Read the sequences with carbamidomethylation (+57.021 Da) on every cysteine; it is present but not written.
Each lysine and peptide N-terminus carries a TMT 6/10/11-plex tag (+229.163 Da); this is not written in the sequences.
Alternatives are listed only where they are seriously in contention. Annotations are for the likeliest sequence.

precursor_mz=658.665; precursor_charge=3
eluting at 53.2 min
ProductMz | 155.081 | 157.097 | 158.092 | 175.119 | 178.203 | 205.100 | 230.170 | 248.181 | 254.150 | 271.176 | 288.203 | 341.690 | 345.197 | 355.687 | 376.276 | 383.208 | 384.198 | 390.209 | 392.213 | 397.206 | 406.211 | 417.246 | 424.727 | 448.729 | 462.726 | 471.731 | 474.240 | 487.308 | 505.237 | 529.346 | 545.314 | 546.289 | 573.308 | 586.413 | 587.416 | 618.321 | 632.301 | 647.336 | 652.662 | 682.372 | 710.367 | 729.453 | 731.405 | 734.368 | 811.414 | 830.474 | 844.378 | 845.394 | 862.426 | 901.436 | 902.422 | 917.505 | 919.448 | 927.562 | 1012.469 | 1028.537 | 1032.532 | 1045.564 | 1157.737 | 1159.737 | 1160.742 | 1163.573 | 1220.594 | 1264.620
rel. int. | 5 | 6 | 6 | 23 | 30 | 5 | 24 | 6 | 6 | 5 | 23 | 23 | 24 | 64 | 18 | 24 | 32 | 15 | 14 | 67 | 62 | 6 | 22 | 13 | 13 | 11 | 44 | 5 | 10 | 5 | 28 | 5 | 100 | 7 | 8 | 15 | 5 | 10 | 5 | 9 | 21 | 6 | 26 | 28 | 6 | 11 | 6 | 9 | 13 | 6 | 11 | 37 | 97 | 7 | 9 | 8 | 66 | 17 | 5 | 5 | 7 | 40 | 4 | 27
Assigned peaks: 175.119 -> y1 +R, 288.203 -> y2 +I, 417.246 -> y3 +E, 546.289 -> y4 +E, 647.336 -> y5 +T, 734.368 -> y6 +S, 862.426 -> y7 +Q, 919.448 -> y8 +G, 1032.532 -> y9 +L, 1163.573 -> y10 +M, 1264.620 -> y11 +T, 345.197 -> b1 +N(+0.98), 474.240 -> b2 +E, 573.308 -> b3 +V, 710.367 -> b4 +H, 355.687 -> b4^2, 811.414 -> b5 +T, 406.211 -> b5^2, 471.731 -> b6^2 +M, 158.092 -> y1-17, 271.176 -> y2-17, 845.394 -> y7-17, 901.436 -> y8-18, 902.422 -> y8-17, 397.206 -> b5-18^2, 462.726 -> b6-18^2, 545.314 -> a3, 682.372 -> a4, 652.662 -> precursor-18^3, 230.170 -> cleaved tag
Top hit: N(+0.98)EVHTMLGQSTEEIR
Assignment confidence: 0.99
Alternative assignments: none
Modifications: deamidation on N1; Molecular formula: C79[13C]4H137N22[15N]O30S; Explained intensity: 67%; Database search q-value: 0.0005; Source protein: Apolipoprotein E (Apoe, P08226); Protein positions: 130-144; Observed mass: 1972.973 Da

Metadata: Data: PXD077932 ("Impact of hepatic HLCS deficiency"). Species sampled: Mus musculus. Recorded for this sample: run type: fraction series; material: liver; genotype: Hlcs floxed; time: 24 h fasted; tmt mix: eGFP-injected control and iCre-injected Hlcs liver knockout; fraction: 11. enzyme=trypsin. Fragmentation: HCD; instrument: Orbitrap Fusion Lumos.